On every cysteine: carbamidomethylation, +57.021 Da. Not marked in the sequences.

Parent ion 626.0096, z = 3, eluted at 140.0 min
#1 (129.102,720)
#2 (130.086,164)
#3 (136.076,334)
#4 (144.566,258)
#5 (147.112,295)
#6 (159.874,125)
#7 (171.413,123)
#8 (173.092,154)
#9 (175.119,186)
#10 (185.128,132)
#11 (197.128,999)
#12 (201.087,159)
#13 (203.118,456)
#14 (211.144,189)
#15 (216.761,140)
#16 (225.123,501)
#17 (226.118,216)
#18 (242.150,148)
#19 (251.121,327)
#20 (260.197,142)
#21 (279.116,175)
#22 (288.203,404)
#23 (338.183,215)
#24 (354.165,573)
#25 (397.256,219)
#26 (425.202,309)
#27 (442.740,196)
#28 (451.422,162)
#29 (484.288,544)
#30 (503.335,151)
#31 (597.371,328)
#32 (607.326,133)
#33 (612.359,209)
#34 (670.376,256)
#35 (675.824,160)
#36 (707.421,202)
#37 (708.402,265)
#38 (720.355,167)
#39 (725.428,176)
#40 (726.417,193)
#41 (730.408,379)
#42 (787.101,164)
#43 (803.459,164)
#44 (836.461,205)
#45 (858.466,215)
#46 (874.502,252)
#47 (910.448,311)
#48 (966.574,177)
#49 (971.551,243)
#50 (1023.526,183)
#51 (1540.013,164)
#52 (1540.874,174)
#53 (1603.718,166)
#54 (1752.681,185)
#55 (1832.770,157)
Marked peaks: 129.102 [y1-H2O], 130.086 [y1-NH3], 147.112 [y1], 173.092 [internal-EA-CO], 185.128 [internal-AL], 197.128 [a2], 201.087 [internal-EA], 225.123 [b2], 242.150 [internal-LQ], 260.197 [y2], 338.183 [internal-LSH], 354.165 [b3], 397.256 [y3], 425.202 [b4], 484.288 [y4], 597.371 [y5], 612.359 [y10(2+)], 707.421 [y6-H2O], 708.402 [y6-NH3], 725.428 [y6], 726.417 [y12(2+)], 836.461 [y7-NH3], 910.448 [b8], 966.574 [y8], 1023.526 [b9]
Interpretation: [Gln->pyro-Glu]-QLEALDKELQQLSHIK (99%)
Modified residues: cyclisation to pyroglutamate on the N-terminus | Chemical formula: C83H138N22O27 | Calculated mass: 1875.0102 Da | Precursor mass error: -1.7 ppm | Share of listed intensity explained: 54% | Cleavages seen: 12 of 15 | Protein: THO complex subunit 7 (THOC7, E6ZFZ2) | Protein's organism: Dicentrarchus labrax | Order taken from the database: Q1-L2, L5-D6, K7-E8

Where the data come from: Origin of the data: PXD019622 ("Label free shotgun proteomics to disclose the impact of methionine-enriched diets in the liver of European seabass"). This sample is of Dicentrarchus labrax origin. Sample details: material: liver; time: 85 days of feeding. The sample was digested using trypsin. Measurements were performed with Q Exactive as the instrument.